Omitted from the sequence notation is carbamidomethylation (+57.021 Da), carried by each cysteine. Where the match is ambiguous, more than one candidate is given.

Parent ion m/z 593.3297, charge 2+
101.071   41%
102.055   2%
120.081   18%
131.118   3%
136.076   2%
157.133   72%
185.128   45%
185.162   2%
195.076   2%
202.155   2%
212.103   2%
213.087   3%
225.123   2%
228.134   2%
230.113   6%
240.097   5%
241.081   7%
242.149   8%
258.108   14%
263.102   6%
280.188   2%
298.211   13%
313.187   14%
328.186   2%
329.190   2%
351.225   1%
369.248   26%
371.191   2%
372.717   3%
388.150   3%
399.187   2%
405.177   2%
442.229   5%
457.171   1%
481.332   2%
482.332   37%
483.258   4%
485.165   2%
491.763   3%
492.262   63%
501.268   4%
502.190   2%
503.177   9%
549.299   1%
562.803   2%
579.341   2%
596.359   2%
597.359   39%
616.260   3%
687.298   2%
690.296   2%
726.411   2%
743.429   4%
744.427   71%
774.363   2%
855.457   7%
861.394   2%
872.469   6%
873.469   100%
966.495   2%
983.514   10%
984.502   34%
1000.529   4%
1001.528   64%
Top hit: ALQEQLDLQK
P(correct): 90%
Modifications: none; Chemical formula: C51H88N14O18; Calculated mass: 1184.6401 Da; Mass error: +4.0 ppm; Cleavages seen: 3 of 9; Protein: Centrosomal protein of 295 kDa (CEP295, Q9C0D2); Protein positions: 849-858; Order not shown by the fragments: A1-L2, Q5-K10
Assigned peaks:
mz,ion
744.427,y_6
372.717,y_6++
873.469,y_7
1001.528,y_8
501.268,y_8++
185.128,b_2
313.187,b_3
442.229,b_4
726.411,y_6-H2O
855.457,y_7-H2O
983.514,y_8-H2O
984.502,y_8-NH3
492.262,y_8-H2O++
549.299,y_9-NH3++
157.133,a_2
230.113,int(QE-CO)
240.097,int(QE-H2O)
242.149,int(LQ)
258.108,int(QE)
371.191,int(LQE)
101.071,imm Q
102.055,imm E

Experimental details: The sample comes from Homo sapiens. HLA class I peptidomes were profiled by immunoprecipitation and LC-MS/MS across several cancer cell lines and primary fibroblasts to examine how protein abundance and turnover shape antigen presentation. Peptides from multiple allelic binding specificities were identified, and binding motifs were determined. Sample details: strain: JY; material: cells; extract: HLA class I bound peptides (immunoprecipitation). The spectra were recorded with HCD fragmentation.